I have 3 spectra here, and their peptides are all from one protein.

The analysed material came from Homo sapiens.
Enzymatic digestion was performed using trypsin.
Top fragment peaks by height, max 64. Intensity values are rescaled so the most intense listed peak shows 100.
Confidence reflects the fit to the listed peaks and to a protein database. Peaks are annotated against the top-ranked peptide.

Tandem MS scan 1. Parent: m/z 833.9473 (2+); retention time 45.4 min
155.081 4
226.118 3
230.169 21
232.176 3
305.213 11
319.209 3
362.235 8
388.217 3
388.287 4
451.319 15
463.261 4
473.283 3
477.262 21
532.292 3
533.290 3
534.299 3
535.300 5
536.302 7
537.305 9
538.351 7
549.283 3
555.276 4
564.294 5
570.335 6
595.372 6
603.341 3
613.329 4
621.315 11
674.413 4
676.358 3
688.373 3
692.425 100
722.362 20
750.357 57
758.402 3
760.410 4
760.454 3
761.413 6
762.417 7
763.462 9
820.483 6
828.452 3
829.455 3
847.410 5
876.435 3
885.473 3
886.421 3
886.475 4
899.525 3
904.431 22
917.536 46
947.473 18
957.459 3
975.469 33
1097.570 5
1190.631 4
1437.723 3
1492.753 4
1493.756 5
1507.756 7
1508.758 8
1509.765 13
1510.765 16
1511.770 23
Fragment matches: int. PG at 155.08, int. PGA at 226.12, whole tag at 305.21, b1 at 362.24, y1 at 451.32, b2 at 477.26, a3 at 536.30, y2 at 538.35, b3 at 564.29, y3 at 595.37, b4 at 621.32, y4-H2O at 674.41, y4 at 692.43, a5 at 722.36, b5 at 750.36, y5 at 763.46, y6 at 820.48, b6 at 847.41, a7 at 876.44, b7-H2O at 886.42, y7-H2O at 899.53, b7 at 904.43, y7 at 917.54, a8 at 947.47, b8-H2O at 957.46, b8 at 975.47, y10 at 1190.63
Sequence: (tmtpro)-GN(deam)SGEPGAPGSK(tmtpro), probability 99%

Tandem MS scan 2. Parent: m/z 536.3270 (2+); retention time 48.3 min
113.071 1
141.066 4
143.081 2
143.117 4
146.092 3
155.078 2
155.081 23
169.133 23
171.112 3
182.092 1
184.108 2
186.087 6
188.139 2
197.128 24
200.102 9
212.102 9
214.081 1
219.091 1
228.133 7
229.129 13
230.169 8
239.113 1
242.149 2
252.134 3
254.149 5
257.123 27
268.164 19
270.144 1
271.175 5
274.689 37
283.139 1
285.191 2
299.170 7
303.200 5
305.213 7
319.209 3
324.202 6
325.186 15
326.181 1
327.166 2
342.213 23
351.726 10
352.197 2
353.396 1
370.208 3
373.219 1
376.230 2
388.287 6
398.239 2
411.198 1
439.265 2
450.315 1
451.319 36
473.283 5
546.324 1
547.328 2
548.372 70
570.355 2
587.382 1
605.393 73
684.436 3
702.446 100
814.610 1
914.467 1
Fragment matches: int. AA at 143.08, int. GL-CO at 143.12, int. PG at 155.08, int. GL at 171.11, b3-H2O at 182.09, b3 at 200.10, a4 at 229.13, b4-H2O at 239.11, int. AGL at 242.15, int. PGP at 252.13, b4 at 257.12, int. GLP at 268.16, whole tag at 305.21, int. GLPG at 325.19, a5 at 342.21, y4++ at 351.73, b5-H2O at 352.20, b5 at 370.21, y1 at 451.32, y2 at 548.37, y3-H2O at 587.38, y3 at 605.39, y4-H2O at 684.44, y4 at 702.45
Sequence: GAAGLPGPK(tmtpro), probability 99%

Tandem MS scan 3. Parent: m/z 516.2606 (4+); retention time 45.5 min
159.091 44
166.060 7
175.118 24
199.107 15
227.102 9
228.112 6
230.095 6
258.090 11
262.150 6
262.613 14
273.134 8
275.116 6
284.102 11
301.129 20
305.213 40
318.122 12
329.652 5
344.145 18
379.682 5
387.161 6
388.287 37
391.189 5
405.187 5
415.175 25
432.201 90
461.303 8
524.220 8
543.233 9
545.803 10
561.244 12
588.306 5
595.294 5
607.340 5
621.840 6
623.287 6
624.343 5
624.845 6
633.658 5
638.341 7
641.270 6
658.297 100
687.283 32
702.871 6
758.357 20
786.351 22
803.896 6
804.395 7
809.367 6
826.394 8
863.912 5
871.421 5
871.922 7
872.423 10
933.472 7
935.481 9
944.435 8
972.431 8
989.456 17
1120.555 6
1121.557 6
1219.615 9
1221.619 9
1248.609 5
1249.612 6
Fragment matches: immonium W at 159.09, y1 at 175.12, int. PE-CO at 199.11, int. PE at 227.10, int. PC(cam)-CO at 230.10, int. PC(cam) at 258.09, a2 at 273.13, b2 at 301.13, whole tag at 305.21, y2-NH3 at 318.12, y5++ at 329.65, b5++ at 344.15, int. DRD at 387.16, y3-NH3 at 415.18, y3 at 432.20, int. HDRD at 524.22, y4-H2O at 543.23, y6++ at 545.80, y4 at 561.24, y12+++ at 633.66, y5-NH3 at 641.27, y5 at 658.30, b5 at 687.28, b8++ at 702.87, a6 at 758.36, b6 at 786.35, a7 at 944.44, b7 at 972.43
Sequence: YHDRDVWK(tmtpro)PEPC(cam)R, probability 99%

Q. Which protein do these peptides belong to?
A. Collagen alpha-1(I) chain (COL1A1, P02452).

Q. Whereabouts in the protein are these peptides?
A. YHDRDVWKPEPCR (47-59), GNSGEPGAPGSK (431-442), GAAGLPGPK (734-742).

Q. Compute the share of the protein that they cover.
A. That is 34 of 1464 residues, so 2%.